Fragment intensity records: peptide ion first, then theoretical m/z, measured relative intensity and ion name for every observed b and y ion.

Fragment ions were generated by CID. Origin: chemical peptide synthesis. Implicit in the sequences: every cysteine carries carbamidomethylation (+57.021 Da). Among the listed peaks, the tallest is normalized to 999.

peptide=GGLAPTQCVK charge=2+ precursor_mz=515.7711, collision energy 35
147.113  6 [y1]
228.134  138 [b3]
246.181  5 [y2]
299.171  298 [b4]
318.163  1 [y5²⁺]
366.689  78 [y6²⁺]
396.224  16 [b5]
402.208  167 [y7²⁺]
406.212  19 [y3]
458.750  54 [y8²⁺]
487.260  57 [y9²⁺]
497.272  385 [b6]
534.270  12 [y4]
625.330  16 [b7]
635.318  20 [y5]
732.371  999 [y6]
785.361  9 [b8]
803.408  120 [y7]
884.429  66 [b9]
916.492  5 [y8]

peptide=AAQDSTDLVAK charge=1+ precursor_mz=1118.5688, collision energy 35
317.218  15 [y3]
386.167  135 [b4]
430.302  492 [y4]
473.199  63 [b5]
545.329  221 [y5]
574.247  35 [b6]
646.377  172 [y6]
689.274  370 [b7]
733.409  999 [y7]
802.358  797 [b8]
848.436  334 [y8]
901.426  690 [b9]
972.463  334 [b10]
976.495  116 [y9]
1047.532  47 [y10]

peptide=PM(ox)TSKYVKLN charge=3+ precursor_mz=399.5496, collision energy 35
133.061  148 [y1]
237.158  12 [y4²⁺]
245.095  288 [b2]
246.145  141 [y2]
281.139  203 [b5²⁺]
318.689  999 [y5²⁺]
346.143  199 [b3]
362.670  303 [b6²⁺]
374.240  529 [y3]
412.205  147 [b7²⁺]
426.253  32 [y7²⁺]
433.175  252 [b4]
473.308  891 [y4]
476.252  150 [b8²⁺]
476.777  503 [y8²⁺]
532.794  687 [b9²⁺]
550.294  488 [y9²⁺]
561.270  580 [b5]
636.372  542 [y5]
724.333  14 [b6]
764.466  8 [y6]
823.402  49 [b7]
851.499  2 [y7]
951.497  2 [b8]
952.546  1 [y8]

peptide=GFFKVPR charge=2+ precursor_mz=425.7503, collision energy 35
175.119  52 [y1]
205.097  129 [b2]
240.634  1 [b4²⁺]
250.171  53 [y4²⁺]
272.172  342 [y2]
290.168  2 [b5²⁺]
323.705  999 [y5²⁺]
352.166  91 [b3]
371.240  719 [y3]
397.240  95 [y6²⁺]
480.261  42 [b4]
499.335  609 [y4]
579.329  129 [b5]
646.404  441 [y5]
676.382  9 [b6]
793.472  1 [y6]

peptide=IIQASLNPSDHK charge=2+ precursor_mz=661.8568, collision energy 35
227.175  94 [b2]
284.172  227 [y2]
349.167  4 [y6²⁺]
355.234  429 [b3]
399.199  79 [y3]
405.709  1 [y7²⁺]
426.271  169 [b4]
449.225  23 [y8²⁺]
484.743  34 [y9²⁺]
486.231  93 [y4]
513.303  147 [b5]
548.773  949 [y10²⁺]
583.283  999 [y5]
588.804  18 [b11²⁺]
605.315  557 [y11²⁺]
626.387  191 [b6]
697.326  780 [y6]
740.430  264 [b7]
810.410  551 [y7]
837.483  28 [b8]
897.442  825 [y8]
924.515  28 [b9]
968.480  985 [y9]
1039.542  99 [b10]
1096.538  335 [y10]
1176.601  124 [b11]
1209.622  6 [y11]

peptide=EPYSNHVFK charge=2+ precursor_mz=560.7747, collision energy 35
227.103  27 [b2]
294.181  286 [y2]
366.195  9 [y6²⁺]
390.166  42 [b3]
393.250  106 [y3]
414.188  42 [b7²⁺]
447.727  782 [y7²⁺]
477.198  22 [b4]
487.722  68 [b8²⁺]
496.253  999 [y8²⁺]
530.309  396 [y4]
644.352  104 [y5]
728.300  56 [b6]
731.383  264 [y6]
827.368  105 [b7]
894.447  138 [y7]
974.437  291 [b8]
991.500  61 [y8]

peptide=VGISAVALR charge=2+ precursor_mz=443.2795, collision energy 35
157.097  45 [b2]
175.119  47 [y1]
265.176  1 [y5²⁺]
270.181  166 [b3]
288.203  128 [y2]
357.213  121 [b4]
359.240  302 [y3]
365.235  390 [y7²⁺]
393.745  15 [y8²⁺]
428.250  281 [b5]
458.309  533 [y4]
527.319  144 [b6]
529.346  383 [y5]
598.356  96 [b7]
616.378  999 [y6]
711.440  56 [b8]
729.462  148 [y7]
786.483  157 [y8]

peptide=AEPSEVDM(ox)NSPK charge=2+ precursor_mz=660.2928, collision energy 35
201.087  3 [b2]
244.166  5 [y2]
298.140  2 [b3]
331.198  4 [y3]
354.155  1 [y6²⁺]
385.172  2 [b4]
445.241  4 [y4]
514.214  10 [b5]
560.253  999 [y10²⁺]
592.276  11 [y5]
613.283  16 [b6]
624.774  5 [y11²⁺]
707.303  23 [y6]
728.310  6 [b7]
806.371  22 [y7]
875.345  3 [b8]
935.414  11 [y8]
989.388  6 [b9]
1022.446  5 [y9]
1076.420  11 [b10]
1119.499  37 [y10]
1173.473  2 [b11]

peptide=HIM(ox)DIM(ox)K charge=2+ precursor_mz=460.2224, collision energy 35
147.113  165 [y1]
251.150  319 [b2]
257.110  23 [b4²⁺]
294.148  198 [y2]
335.151  88 [y5²⁺]
387.170  205 [b6²⁺]
391.693  130 [y6²⁺]
398.186  160 [b3]
407.232  871 [y3]
513.213  999 [b4]
522.259  83 [y4]
626.297  334 [b5]
669.295  613 [y5]
773.332  394 [b6]
782.379  488 [y6]

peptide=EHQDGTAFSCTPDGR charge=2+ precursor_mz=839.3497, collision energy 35
267.109  141 [b2]
347.167  83 [y3]
370.154  5 [b7²⁺]
395.167  148 [b3]
396.669  45 [y7²⁺]
443.688  29 [b8²⁺]
444.220  570 [y4]
470.203  72 [y8²⁺]
487.204  11 [b9²⁺]
510.194  158 [b4]
545.268  255 [y5]
556.245  39 [y10²⁺]
567.216  208 [b5]
567.219  208 [b10²⁺]
584.756  14 [y11²⁺]
617.743  43 [b11²⁺]
666.270  3 [b12²⁺]
668.263  150 [b6]
705.298  280 [y6]
706.299  168 [y13²⁺]
723.783  44 [b13²⁺]
739.301  261 [b7]
752.294  55 [b14²⁺]
774.828  347 [y14²⁺]
792.331  999 [y7]
886.369  322 [b8]
939.399  639 [y8]
973.401  115 [b9]
1010.436  710 [y9]
1111.484  165 [y10]
1133.432  125 [b10]
1168.505  654 [y11]
1234.479  242 [b11]
1283.532  462 [y12]
1331.532  26 [b12]
1411.591  416 [y13]
1446.559  256 [b13]
1503.580  45 [b14]
1548.650  6 [y14]

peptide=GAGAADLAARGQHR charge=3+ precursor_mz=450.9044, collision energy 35
129.066  7 [b2]
175.119  5 [y1]
186.087  27 [b3]
249.133  1 [y4²⁺]
257.124  61 [b4]
312.178  3 [y2]
327.183  10 [y5²⁺]
328.162  29 [b5]
362.702  28 [y6²⁺]
398.220  42 [y7²⁺]
427.728  9 [b10²⁺]
443.188  17 [b6]
454.762  18 [y8²⁺]
456.238  3 [b11²⁺]
497.258  10 [y4]
512.276  201 [y9²⁺]
520.268  2 [b12²⁺]
547.794  434 [y10²⁺]
556.273  11 [b7]
583.313  129 [y11²⁺]
588.797  6 [b13²⁺]
611.824  999 [y12²⁺]
627.310  6 [b8]
647.342  1 [y13²⁺]
698.347  2 [b9]
795.433  1 [y7]

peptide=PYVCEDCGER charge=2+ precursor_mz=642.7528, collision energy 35
261.123  381 [b2]
304.162  7 [y2]
360.192  170 [b3]
361.183  54 [y3]
383.145  1 [y6²⁺]
463.161  32 [y7²⁺]
512.695  51 [y8²⁺]
520.222  67 [b4]
521.214  360 [y4]
594.226  58 [y9²⁺]
636.241  142 [y5]
649.265  14 [b5]
764.292  229 [b6]
765.283  306 [y6]
924.323  19 [b7]
925.314  987 [y7]
981.344  7 [b8]
1024.382  999 [y8]
1110.387  46 [b9]
1187.446  131 [y9]